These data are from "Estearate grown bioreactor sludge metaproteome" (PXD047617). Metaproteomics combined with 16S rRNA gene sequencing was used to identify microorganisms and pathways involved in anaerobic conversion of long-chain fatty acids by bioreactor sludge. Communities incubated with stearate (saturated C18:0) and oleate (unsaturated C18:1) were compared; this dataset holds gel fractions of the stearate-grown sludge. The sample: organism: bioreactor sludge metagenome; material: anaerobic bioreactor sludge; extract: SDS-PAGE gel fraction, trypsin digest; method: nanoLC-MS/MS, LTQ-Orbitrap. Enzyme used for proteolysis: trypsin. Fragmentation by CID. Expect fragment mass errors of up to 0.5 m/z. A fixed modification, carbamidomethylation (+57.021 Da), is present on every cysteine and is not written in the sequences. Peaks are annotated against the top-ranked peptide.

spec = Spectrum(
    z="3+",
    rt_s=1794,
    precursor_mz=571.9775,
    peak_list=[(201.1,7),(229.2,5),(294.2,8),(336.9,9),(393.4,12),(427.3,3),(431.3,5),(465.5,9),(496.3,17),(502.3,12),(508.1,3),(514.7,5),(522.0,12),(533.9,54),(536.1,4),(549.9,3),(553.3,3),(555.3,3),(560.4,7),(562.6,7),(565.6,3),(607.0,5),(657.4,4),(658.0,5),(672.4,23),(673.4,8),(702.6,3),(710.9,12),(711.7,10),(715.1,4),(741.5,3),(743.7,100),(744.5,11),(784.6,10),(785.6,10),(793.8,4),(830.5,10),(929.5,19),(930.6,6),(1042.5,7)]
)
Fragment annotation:
  743.7 y14++
  533.9 y15+++
  672.4 y6
  929.5 b9
  496.3 y14+++
  710.9 b14++
  393.4 y7++
  502.3 y4
  522.0 b10++
  784.6 b15++
  830.5 b8
  465.5 b9++
  336.9 y6++
  673.4 y6 M+1
  294.2 y2
  1042.5 b10
  930.6 b9 M+1
  431.3 y3
  229.2 b2
  607.0 b12++
  657.4 y12++
  715.1 y13++
  549.9 y10++
  555.3 y5-H2O
Proposed peptide: DIGDSKDVVIVAAHFK
Confidence: near certain
Mods: none
Theoretical neutral mass: 1712.9097 Da
Error: +0.5 ppm
Order not fixed by the main ion series: S5-K6, D7-V8, V11-A12